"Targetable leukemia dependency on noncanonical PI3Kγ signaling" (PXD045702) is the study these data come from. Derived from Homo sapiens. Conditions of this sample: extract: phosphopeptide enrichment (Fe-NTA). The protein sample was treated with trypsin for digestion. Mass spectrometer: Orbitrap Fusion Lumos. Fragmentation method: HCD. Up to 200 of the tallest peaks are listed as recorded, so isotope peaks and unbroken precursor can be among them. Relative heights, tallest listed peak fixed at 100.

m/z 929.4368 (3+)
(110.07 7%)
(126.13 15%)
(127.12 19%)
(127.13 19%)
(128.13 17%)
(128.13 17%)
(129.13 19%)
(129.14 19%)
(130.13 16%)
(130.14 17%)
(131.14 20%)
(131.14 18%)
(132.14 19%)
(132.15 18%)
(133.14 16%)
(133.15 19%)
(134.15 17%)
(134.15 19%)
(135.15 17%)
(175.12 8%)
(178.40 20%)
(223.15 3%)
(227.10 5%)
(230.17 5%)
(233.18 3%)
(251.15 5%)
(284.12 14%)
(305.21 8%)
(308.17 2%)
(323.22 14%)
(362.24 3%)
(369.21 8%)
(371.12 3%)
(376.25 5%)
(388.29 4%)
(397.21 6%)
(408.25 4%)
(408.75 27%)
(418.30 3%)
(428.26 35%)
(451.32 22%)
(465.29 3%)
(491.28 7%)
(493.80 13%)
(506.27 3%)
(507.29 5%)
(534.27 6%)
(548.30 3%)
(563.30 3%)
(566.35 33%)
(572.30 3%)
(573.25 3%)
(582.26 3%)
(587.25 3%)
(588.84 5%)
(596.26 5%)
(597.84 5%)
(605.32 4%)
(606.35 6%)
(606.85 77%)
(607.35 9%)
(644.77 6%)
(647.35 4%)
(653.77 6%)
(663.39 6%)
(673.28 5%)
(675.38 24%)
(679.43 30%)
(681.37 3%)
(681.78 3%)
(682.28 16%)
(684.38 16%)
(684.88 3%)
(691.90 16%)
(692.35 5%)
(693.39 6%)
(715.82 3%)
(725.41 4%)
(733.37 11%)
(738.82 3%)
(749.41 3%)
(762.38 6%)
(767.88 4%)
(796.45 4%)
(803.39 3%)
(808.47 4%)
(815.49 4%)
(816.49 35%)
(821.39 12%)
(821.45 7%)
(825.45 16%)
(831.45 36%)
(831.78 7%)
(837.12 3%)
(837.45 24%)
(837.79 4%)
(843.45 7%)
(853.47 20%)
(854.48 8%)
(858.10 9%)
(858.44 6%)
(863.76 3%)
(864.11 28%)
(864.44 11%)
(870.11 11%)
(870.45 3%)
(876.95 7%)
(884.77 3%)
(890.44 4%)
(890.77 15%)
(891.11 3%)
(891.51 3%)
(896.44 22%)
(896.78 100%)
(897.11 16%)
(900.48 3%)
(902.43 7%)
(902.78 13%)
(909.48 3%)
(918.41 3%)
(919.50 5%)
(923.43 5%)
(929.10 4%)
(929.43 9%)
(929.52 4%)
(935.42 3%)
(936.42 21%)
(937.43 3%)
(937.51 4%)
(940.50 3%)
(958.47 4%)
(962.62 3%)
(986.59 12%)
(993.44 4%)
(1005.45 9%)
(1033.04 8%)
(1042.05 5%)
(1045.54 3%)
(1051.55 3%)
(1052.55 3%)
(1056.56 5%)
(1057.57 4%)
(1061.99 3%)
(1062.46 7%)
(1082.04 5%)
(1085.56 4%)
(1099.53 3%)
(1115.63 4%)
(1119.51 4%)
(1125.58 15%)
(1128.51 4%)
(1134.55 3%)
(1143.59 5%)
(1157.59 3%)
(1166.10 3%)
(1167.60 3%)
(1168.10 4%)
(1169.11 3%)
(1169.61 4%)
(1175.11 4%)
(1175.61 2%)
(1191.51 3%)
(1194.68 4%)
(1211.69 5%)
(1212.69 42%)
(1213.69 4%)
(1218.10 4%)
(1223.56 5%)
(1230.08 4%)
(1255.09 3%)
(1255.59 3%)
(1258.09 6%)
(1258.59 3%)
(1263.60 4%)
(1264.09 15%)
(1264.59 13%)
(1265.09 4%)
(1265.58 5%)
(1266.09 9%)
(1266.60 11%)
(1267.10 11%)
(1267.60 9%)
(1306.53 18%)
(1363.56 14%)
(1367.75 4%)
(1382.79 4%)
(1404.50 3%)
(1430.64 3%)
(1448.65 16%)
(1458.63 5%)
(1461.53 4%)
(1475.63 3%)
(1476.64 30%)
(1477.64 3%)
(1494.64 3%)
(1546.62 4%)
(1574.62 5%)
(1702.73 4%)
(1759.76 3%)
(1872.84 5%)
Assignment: [TMTpro]-GEGGSEDGS[Phospho]EDGLPEGIHLDK[TMTpro]
Assignment confidence: high
Calculated monoisotopic mass: 2785.2941 Da | Precursor mass error: -2.0 ppm | Explained intensity: 56% | Measured neutral mass: 2785.289 Da | Stretches of unproven order: S9-E10
Interpreted peaks: immonium H at 110.07, reporter at 126.13, reporter at 127.12, reporter at 127.13, reporter at 128.13, reporter at 128.13, reporter at 129.13, reporter at 129.14, reporter at 130.13, reporter at 130.14, reporter at 131.14, reporter at 131.14, reporter at 132.14, reporter at 132.15, reporter at 133.14, reporter at 133.15, reporter at 134.15, reporter at 134.15, reporter at 135.15, int IH-CO at 223.15, int PE at 227.10, int IH at 251.15, int PEG at 284.12, whole tag at 305.21, int GIH at 308.17, b1 at 362.24, int GLPE at 397.21, y4^2 at 408.75, y1 at 451.32, y5^2 at 465.29, b2 at 491.28, y6^2 at 493.80, int PEGIH at 534.27, b3 at 548.30, y2 at 566.35, y8-H2O^2 at 597.84, b4 at 605.32, y8^2 at 606.85, y8^2 M+1 at 607.35, int PEGIHL at 647.35, y9^2 at 663.39, y3 at 679.43, y10^2 at 691.90, b5 at 692.35, y11^2 at 749.41, b6-H2O at 803.39, y4 at 816.49, b6 at 821.39, y14-H3PO4^2 at 876.95, precursor-H3PO4^3 at 896.78, precursor-H3PO4^3 M+1 at 897.11, b7-H2O at 918.41, precursor-H2O^3 at 923.43, precursor^3 at 929.43, b7 at 936.42, b7 M+1 at 937.43, y6 at 986.59, b8 at 993.44, b18-H3PO4^2 at 1005.45, b19-H3PO4^2 at 1061.99, b9-H3PO4 at 1062.46, y19-H3PO4^2 at 1099.53, y7 at 1115.63, b20-H3PO4^2 at 1119.51, b10-H3PO4 at 1191.51, y8-H2O at 1194.68, y8 at 1212.69, y8 M+1 at 1213.69, b11-H3PO4 at 1306.53, b12-H3PO4 at 1363.56, y10 at 1382.79, b11 at 1404.50, b12 at 1461.53, b13-H3PO4 at 1476.64, b13-H3PO4 M+1 at 1477.64, a13 at 1546.62, b13 at 1574.62, b15-H3PO4 at 1702.73, b16-H3PO4 at 1759.76, b17-H3PO4 at 1872.84